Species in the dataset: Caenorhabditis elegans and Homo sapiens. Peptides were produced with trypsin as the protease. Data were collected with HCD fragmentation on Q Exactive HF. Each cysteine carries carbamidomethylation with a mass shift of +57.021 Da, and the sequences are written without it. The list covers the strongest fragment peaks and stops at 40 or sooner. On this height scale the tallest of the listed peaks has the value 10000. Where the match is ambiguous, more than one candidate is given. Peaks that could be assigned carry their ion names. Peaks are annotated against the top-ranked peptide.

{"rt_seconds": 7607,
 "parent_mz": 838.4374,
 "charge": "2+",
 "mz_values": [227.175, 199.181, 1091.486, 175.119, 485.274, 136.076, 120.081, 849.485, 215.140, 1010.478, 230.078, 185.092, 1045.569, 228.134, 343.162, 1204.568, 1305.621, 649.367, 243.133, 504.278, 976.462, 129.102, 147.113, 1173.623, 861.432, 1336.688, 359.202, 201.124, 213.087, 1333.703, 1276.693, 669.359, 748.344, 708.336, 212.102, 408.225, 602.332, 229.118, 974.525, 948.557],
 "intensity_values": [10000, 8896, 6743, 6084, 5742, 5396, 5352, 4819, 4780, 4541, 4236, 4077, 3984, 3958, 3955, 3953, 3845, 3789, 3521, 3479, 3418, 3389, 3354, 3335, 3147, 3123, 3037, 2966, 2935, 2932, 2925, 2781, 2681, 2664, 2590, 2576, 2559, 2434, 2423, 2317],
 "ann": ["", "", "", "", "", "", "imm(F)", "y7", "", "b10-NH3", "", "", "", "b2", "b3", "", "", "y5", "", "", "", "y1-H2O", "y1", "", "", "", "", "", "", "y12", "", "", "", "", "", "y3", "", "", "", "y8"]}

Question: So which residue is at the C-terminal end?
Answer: Lysine, written K.

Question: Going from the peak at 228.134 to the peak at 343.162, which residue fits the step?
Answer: gap=115.028; residue=aspartate (D); residue mass=115.027

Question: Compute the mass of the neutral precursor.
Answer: Evaluating 2 × (m/z − 1.00728) gives 1674.860 Da.

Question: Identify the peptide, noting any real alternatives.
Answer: INDPSNSVSILQNFK, probability 99%
Another precursor seems to contribute: LEQTLDDLEDSLER, 2+, precursor 838.41. Ions: y1 175.119, b2 243.133, y4 504.278, y6 748.344, y7 861.432, y8 976.462, y9 1091.486, y10 1204.568, y11 1305.621